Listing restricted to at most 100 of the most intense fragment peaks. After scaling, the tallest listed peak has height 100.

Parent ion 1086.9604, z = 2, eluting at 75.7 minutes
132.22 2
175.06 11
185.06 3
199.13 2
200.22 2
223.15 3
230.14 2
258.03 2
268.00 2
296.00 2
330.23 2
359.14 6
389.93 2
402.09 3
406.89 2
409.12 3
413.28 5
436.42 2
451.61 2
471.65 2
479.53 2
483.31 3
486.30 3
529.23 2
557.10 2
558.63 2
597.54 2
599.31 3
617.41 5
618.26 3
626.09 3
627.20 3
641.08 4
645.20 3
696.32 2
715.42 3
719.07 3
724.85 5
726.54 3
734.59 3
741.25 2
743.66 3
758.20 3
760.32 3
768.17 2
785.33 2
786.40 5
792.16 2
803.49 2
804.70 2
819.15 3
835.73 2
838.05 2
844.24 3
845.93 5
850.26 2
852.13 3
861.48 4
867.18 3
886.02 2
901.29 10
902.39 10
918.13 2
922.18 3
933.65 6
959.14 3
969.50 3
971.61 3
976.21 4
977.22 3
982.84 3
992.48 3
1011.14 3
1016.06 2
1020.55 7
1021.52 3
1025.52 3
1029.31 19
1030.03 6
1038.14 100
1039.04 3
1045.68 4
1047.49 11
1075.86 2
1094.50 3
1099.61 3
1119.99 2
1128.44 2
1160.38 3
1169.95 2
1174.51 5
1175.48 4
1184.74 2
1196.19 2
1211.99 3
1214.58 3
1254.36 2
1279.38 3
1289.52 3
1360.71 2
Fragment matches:
y1 +R: 175.06
y3 +AI: 359.14
y5 +EE: 617.41
y7 +ED: 861.48
y8 +D: 976.21
b4: 486.30
b5 +A: 557.10
b8 +SAA: 786.40
b9 +D: 901.29
y10-H3PO4: 1174.51
y10-H2O: 1254.36
y11-H3PO4: 1289.52
b6-NH3: 627.20
b11-H3PO4: 1099.61
b12-H3PO4: 1214.58
a5: 529.23
p-H3PO4²⁺: 1038.14
y8+i: 977.22
y10-H3PO4+i: 1175.48
Best hit: RSLEASAADES[+79.9663]DEDEEAIR
Confidence in the match: 0.99
Modified residues: phosphorylation on S11
Molecular formula: C82H134N25O42P
Explained intensity: 41%
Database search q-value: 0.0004
From protein: Topoisomerase 1-associated factor 1 (TOF1, P53840)
Location: 1203-1221
Measured neutral mass: 2171.906 Da

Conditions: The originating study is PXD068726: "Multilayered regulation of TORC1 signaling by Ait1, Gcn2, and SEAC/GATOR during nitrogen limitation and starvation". Organism: Saccharomyces cerevisiae. For digestion, trypsin was used. Recorded on Orbitrap Fusion Lumos. Expect fragment mass errors of up to 0.5 m/z.